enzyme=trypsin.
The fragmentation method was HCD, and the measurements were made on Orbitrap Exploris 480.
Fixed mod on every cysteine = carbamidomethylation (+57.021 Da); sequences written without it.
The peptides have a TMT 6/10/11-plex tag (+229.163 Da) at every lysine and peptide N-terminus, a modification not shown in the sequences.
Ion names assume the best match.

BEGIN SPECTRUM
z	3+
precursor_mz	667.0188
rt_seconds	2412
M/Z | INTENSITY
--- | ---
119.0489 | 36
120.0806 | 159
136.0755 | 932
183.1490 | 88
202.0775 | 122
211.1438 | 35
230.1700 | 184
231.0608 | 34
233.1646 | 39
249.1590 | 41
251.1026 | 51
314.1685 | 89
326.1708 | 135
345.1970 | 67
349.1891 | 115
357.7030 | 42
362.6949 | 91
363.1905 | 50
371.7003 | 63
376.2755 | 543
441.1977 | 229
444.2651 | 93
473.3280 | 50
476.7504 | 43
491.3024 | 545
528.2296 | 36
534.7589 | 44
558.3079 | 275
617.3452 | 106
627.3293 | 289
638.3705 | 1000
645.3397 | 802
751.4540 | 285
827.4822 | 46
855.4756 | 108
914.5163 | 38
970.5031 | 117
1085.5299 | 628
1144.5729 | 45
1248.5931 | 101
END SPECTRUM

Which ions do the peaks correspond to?
y1 +K = 376.2755, y2 +D = 491.3024, y3 +F = 638.3705, y4 +L = 751.4540, y5 +Y = 914.5163, y7 +DD = 1144.5729, b1 +D = 345.1970, b2 +V = 444.2651, b3 +N = 558.3079, b4 +S = 645.3397, b6 +PI = 855.4756, b7 +D = 970.5031, b8 +D = 1085.5299, b9 +Y = 1248.5931, b4-H2O = 627.3293, a4 = 617.3452, a6 = 827.4822, internal PI-CO = 183.1490, internal PI = 211.1438, internal DD = 231.0608, internal PID = 326.1708, internal PIDD = 441.1977, imm. F = 120.0806, imm. Y = 136.0755, tag ion = 230.1700

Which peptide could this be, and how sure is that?
1) DVNSPIDDYLFDK (99%)